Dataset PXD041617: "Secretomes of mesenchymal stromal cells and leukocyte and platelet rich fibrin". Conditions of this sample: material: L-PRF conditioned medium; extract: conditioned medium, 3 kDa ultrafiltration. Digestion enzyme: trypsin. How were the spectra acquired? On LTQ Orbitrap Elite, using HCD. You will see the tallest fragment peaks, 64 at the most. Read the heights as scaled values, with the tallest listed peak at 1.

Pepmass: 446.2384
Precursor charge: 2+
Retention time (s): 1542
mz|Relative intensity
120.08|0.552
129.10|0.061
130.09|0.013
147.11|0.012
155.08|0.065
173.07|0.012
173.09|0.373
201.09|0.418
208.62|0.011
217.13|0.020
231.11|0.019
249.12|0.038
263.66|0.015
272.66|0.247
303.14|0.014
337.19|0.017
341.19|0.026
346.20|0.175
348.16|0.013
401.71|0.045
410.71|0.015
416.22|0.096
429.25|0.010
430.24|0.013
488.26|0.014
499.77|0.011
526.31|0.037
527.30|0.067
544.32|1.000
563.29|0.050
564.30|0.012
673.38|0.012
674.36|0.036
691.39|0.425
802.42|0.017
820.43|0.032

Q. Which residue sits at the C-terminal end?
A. Lysine, i.e. K.

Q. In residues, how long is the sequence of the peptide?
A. 8 residues in total.

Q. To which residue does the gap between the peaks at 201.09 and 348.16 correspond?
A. The gap amounts to 147.07; the matching residue is phenylalanine (F) at residue mass 147.07.

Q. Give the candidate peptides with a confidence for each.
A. AEFPSRGK [0.98]

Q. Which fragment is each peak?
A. Imm-F = 120.08; y_1-H2O = 129.10; y_1-NH3 = 130.09; y_1 = 147.11; a_2 = 173.09; b_2 = 201.09; y_5-H2O++ = 263.66; y_5++ = 272.66; y_6-H2O++ = 337.19; int PSR = 341.19; y_6++ = 346.20; b_3 = 348.16; y_7-H2O++ = 401.71; y_4-H2O = 429.25; y_4-NH3 = 430.24; y_5-H2O = 526.31; y_5-NH3 = 527.30; y_5 = 544.32; y_6-H2O = 673.38; y_6-NH3 = 674.36; y_6 = 691.39; y_7-H2O = 802.42; y_7 = 820.43

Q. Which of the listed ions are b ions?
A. b2 and b3.

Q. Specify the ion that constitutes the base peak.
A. The annotation at m/z 544.32 is y_5, which stands for the last 5 residues (PSRGK), charge 1+.